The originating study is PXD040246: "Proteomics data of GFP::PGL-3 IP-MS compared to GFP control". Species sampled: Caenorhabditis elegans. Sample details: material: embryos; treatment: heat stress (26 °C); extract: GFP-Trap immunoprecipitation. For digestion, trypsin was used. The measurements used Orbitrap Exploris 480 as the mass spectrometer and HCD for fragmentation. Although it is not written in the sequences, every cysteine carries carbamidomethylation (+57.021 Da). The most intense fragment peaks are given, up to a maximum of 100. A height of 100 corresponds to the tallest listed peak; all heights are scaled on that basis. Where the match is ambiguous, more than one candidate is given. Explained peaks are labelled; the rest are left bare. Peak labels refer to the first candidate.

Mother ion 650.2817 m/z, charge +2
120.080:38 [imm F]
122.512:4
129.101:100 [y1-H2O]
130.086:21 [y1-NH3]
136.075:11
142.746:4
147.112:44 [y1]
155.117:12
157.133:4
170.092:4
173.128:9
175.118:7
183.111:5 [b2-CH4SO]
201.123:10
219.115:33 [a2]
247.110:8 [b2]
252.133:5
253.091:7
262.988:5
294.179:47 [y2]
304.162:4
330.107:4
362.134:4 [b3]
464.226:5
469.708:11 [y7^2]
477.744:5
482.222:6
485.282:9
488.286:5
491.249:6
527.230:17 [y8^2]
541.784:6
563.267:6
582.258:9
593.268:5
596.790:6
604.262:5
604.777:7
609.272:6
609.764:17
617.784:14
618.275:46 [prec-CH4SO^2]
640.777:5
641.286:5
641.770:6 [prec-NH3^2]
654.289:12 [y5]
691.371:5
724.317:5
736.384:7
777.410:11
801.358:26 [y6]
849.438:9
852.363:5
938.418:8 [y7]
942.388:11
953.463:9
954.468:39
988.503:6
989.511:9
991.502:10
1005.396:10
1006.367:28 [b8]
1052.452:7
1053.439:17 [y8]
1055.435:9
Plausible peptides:
#1 M(ox)VN(deam)HFCAEFK [very likely]
Mods: oxidation on M1 and deamidation on N3
Formula: C57H82N14O17S2
Share of listed intensity explained: 56%
Bond coverage: 6 of 9
Protein's organism: Caenorhabditis elegans
Precursor neutral mass: 1298.549 Da
Residues the ladder does not order: M1-V2, C6-E8